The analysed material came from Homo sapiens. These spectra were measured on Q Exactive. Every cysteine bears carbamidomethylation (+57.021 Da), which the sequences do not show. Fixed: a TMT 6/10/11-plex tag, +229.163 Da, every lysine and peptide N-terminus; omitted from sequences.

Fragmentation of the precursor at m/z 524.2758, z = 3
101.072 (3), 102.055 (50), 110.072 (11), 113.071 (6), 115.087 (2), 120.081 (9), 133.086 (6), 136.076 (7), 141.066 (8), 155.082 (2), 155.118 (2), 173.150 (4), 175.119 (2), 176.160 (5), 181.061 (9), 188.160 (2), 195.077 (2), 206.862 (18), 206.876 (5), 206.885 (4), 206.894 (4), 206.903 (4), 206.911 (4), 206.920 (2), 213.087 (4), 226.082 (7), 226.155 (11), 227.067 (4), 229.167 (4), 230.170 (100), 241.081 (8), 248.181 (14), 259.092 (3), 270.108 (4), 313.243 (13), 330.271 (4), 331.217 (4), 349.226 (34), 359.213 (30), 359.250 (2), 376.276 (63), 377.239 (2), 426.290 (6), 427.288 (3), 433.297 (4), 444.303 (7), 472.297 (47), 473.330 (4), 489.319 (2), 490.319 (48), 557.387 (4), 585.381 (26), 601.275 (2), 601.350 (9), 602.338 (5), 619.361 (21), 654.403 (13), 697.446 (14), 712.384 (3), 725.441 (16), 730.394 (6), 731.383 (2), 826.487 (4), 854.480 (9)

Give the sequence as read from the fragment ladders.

The neutral mass of the precursor (m/z 524.2758, 3+) is 1569.806 Da.

Series: y; read from: C-terminus; start: water plus a proton (19.018):
y1 376.276: +357.258 = K(+229.16)
y2 490.319: +114.043 = N
y3 619.361: +129.042 = E
Going from the last y ion to the whole peptide (MH+): 951.45 = a gap that this step does not resolve

b series, read from the N-terminus, starting from a proton (1.007):
b1 359.213: +358.206 = E with the terminal +229.16
b2 472.297: +113.084 = L/I
b3 585.381: +113.084 = L/I

Joining the ladders at b 585.381 and y 619.361: 367.08 = a gap that this step does not resolve

That gives ELL<367.08>ENK; these steps do not settle the rest. Any L could be I.

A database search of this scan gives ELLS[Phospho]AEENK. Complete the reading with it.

Gap 367.08 -> S[Phospho]AE (367.078)
The peptide's calculated mass is 1569.806 Da.

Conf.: 99%
Peaks accounted for:
y1+	376.28
y2+	490.32
y3+	619.36
b1+	359.21
b2+	472.30
b3+	585.38
y1-NH3+	359.25
y3-H2O+	601.35
y3-NH3+	602.34
y4-H2O+	730.39
y4-NH3+	731.38
b4-H3PO4+	654.40
b5-H3PO4+	725.44
b6-H3PO4+	854.48
a1+	331.22
a2+	444.30
a3+	557.39
internal EE-H2O	241.08
internal EE	259.09
imm(E)	102.06
tag ion	230.17